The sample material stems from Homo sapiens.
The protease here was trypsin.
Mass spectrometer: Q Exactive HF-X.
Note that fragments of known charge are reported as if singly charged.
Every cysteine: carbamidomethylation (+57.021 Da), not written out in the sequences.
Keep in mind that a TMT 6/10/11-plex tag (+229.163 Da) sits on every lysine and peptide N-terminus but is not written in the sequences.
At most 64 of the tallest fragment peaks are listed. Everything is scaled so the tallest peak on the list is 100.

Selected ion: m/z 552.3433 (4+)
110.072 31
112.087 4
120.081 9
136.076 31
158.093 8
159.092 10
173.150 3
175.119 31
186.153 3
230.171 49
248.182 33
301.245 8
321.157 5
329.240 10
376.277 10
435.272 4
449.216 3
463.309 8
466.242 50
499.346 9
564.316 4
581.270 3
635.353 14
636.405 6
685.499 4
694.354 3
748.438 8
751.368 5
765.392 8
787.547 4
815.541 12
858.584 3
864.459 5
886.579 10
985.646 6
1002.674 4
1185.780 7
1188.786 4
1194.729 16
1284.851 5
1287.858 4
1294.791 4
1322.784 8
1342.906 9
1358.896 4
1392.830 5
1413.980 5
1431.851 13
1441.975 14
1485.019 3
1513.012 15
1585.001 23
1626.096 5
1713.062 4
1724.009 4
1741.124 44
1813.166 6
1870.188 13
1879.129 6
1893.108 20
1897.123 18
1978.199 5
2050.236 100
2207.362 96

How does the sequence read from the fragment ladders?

The neutral mass of the precursor (m/z 552.3433, 4+) is 2205.344 Da.

y series read C-terminus first; origin at water plus a proton (19.018):
y1 175.119: +156.101 = R
y(n) 466.242: +291.123 = a gap (could be Q + Y, in either order)
y(n) 581.270: +115.028 = D
y(n) 694.354: +113.084 = L/I
y(n) 765.392: +71.038 = A
y(n) 864.459: +99.067 = V
Gap from the last y ion to MH+: 1341.89 = unidentified residues

The b series goes from the N-terminus, and its starting value is a proton (1.007):
b1 329.240: +328.233 = V with the terminal +229.16
b3 815.541: +486.301 = a gap (could be E + K(+229.16), in either order)
b4 886.579: +71.038 = A
b5 985.646: +99.067 = V
b6 1342.906: +357.260 = K(+229.16)
b7 1441.975: +99.069 = V
b8 1513.012: +71.037 = A
b9 1626.096: +113.084 = L/I
b10 1741.124: +115.028 = D

These steps get as far as V[gap 486.301]AVKVALD[gap 291.123]R, leaving the gaps open. Any L could be I.

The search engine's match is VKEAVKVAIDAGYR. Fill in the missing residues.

Gap 486.301 -> K(tmt)E (486.300)
Gap 291.123 -> AGY (291.122)
The whole peptide comes to 2205.345 Da, against 2205.344 measured.

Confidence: 99%
Ion assignments: imm. R-NH3 112.087, imm. Y 136.076, y1-NH3 158.093, y1 175.119, cleaved tag 230.171, a1 301.245, y2-NH3 321.157, b1 329.240, y4-NH3 449.216, y4 466.242, y5 581.270, y6 694.354, y7 765.392, a3 787.547, b3 815.541, a4 858.584, y8 864.459, b4 886.579, b5 985.646, b6 1342.906, a7 1413.980, b7 1441.975, a8 1485.019, b8 1513.012, b9 1626.096, b10 1741.124